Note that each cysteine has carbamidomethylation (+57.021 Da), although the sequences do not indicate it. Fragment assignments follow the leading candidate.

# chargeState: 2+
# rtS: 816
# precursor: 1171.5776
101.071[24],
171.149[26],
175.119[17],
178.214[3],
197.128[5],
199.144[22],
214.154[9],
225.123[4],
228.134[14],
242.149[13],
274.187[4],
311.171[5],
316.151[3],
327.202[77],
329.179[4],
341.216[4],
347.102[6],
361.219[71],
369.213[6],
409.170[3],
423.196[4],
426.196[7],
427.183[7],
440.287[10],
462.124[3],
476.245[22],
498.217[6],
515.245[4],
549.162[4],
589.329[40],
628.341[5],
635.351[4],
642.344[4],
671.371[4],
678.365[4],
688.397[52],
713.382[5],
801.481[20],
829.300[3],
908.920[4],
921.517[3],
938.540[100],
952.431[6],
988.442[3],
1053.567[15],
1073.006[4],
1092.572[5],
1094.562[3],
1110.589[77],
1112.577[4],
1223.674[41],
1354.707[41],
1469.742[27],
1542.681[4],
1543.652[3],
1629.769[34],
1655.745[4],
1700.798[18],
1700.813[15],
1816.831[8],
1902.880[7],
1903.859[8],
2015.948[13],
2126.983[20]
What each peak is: 101.071 (imm. Q), 171.149 (a2), 175.119 (y1), 199.144 (b2), 214.154 (QL-CO internal), 228.134 (VQ internal), 242.149 (QL internal), 274.187 (y2), 311.171 (QLS-H2O internal), 316.151 (LSD internal), 327.202 (b3), 329.179 (QLS internal), 341.216 (VQL internal), 347.102 (DAC internal), 361.219 (y3), 423.196 (LGDH internal), 440.287 (b4), 476.245 (y4), 589.329 (y5), 642.344 (b6), 671.371 (y6-NH3), 688.397 (y6), 713.382 (b7), 801.481 (y7), 921.517 (y8-NH3), 938.540 (y8), 988.442 (b9), 1053.567 (y9), 1092.572 (y10-H2O), 1110.589 (y10), 1223.674 (y11), 1354.707 (y12), 1469.742 (y13), 1629.769 (y14), 1700.813 (y15), 1902.880 (y17), 2015.948 (y18), 2126.983 (y19-NH3)
Top hit: VVQLSDACDMLGDHIVLDSVR (firm)
Modified residues: only the fixed ones
Molecular formula: C98H164N28O34S2
Explained intensity: 86%
Bond coverage: 18 of 20
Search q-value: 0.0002

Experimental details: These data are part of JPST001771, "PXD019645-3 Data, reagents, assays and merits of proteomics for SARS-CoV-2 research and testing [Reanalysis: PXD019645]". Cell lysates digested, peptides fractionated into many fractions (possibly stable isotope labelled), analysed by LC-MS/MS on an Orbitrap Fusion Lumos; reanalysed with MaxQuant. Sample conditions: material: cells. For digestion, trypsin was used. Instrument for these spectra: Orbitrap Fusion Lumos.